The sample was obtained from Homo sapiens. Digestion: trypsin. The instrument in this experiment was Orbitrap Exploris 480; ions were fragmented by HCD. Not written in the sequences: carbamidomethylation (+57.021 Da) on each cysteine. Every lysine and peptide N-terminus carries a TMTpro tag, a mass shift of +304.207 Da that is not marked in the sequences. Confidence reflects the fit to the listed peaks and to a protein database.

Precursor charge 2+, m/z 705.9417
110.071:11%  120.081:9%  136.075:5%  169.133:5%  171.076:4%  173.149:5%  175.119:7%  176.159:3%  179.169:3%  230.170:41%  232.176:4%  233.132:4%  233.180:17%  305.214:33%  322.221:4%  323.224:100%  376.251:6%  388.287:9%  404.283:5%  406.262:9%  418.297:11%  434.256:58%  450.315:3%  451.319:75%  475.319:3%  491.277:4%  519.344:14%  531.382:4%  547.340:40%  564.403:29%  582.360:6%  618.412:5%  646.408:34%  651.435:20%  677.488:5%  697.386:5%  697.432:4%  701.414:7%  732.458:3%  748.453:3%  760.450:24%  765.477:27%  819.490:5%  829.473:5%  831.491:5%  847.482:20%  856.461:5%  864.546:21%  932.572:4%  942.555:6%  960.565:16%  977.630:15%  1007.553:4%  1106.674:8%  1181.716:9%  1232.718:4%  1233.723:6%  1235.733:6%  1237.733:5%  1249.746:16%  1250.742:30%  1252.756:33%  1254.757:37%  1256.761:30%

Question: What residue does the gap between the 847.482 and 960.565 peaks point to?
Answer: Observed difference: 113.083. Matching residue: leucine or isoleucine (L/I). Residue mass: 113.084.

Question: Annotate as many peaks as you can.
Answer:
451.319  y1
434.256  b1
547.340  b2
646.408  b3
305.214  intact tag
564.403  y2
765.477  y4
760.450  b4
864.546  y5
651.435  y3
847.482  b5
960.565  b6
977.630  y6
519.344  a2
406.262  a1
942.555  b6-H2O
819.490  a5
618.412  a3
829.473  b5-H2O
932.572  a6
697.432  precursor-NH3^2
732.458  a4
748.453  y4-NH3

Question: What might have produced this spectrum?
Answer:
1) EIVNSLK (99%)